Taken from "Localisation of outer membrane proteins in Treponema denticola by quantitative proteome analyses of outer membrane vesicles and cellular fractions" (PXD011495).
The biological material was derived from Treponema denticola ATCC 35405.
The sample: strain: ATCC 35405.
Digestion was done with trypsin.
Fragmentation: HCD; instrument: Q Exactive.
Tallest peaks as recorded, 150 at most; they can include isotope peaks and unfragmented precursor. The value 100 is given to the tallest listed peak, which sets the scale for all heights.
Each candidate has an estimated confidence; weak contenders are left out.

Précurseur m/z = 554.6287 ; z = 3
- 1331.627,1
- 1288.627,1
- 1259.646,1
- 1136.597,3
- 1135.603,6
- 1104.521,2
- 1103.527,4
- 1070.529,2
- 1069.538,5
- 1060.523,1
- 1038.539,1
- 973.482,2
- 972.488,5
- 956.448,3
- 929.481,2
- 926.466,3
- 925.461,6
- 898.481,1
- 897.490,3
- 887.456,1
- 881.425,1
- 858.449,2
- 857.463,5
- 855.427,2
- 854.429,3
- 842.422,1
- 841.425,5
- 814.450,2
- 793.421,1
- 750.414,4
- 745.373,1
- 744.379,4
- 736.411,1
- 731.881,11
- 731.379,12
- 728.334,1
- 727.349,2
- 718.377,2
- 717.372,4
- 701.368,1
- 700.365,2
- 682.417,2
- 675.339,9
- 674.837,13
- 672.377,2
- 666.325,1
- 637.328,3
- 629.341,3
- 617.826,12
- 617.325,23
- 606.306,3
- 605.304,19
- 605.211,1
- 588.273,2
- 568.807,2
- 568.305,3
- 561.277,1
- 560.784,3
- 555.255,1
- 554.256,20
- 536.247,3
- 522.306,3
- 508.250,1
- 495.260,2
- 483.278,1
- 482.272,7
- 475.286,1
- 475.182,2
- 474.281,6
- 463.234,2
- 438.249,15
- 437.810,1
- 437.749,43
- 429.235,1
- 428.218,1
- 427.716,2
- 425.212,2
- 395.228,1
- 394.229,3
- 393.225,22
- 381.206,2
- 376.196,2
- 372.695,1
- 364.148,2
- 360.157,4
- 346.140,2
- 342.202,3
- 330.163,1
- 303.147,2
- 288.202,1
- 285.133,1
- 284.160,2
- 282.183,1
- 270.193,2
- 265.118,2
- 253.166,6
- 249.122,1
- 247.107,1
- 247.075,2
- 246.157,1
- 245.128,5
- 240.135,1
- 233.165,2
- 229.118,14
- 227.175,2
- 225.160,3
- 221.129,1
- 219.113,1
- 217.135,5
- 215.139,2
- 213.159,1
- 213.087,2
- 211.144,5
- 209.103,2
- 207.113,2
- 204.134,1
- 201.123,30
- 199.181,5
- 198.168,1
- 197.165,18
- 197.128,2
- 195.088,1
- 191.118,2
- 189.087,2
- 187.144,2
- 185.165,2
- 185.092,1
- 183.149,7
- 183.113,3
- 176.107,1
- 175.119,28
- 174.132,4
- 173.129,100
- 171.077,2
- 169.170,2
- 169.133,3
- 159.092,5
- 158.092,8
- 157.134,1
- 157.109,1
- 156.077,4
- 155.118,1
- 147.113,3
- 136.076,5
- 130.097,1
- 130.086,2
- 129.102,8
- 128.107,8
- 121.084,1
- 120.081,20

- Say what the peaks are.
  175.119 (y1), 246.157 (y2), 393.225 (y3), 508.250 (y4), 605.304 (y5), 381.206 (y6++), 437.749 (y7++), 495.260 (y8++), 560.784 (y9++), 617.325 (y10++), 674.837 (y11++), 731.379 (y12++), 201.123 (b2), 429.235 (b4), 744.379 (b13++), 157.109 (y1-H2O), 158.092 (y1-NH3), 376.196 (y3-NH3), 588.273 (y5-NH3), 372.695 (y6-NH3++), 857.463 (y7-NH3), 972.488 (y8-NH3), 1103.527 (y9-NH3), 666.325 (y11-NH3++), 183.113 (b2-H2O), 173.129 (a2), 185.092 (int(PD-CO)), 191.118 (int(FA-CO)), 199.181 (int(II-CO)), 213.087 (int(PD)), 219.113 (int(FA)), 227.175 (int(II)), 229.118 (int(ID)), 247.075 (int(MD)), 270.193 (int(LR)), 342.202 (int(IID)), 360.157 (int(DLM)), 475.182 (int(DLMD)), 482.272 (int(DLRP)), 120.081 (immonium F), 121.084 (immonium F iso1), 174.132 (a2 iso1), 394.229 (y3 iso1), 395.228 (y3 iso2), 438.249 (y7++ iso1), 483.278 (int(DLRP) iso1), 606.306 (y5 iso1), 617.826 (y10++ iso1), 675.339 (y11++ iso1), 731.881 (y12++ iso1), 1104.521 (y9-NH3 iso1)

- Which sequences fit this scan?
  SIIDLMDLRPDFAR
Posterior probability: 99%
Not ruled out: n/a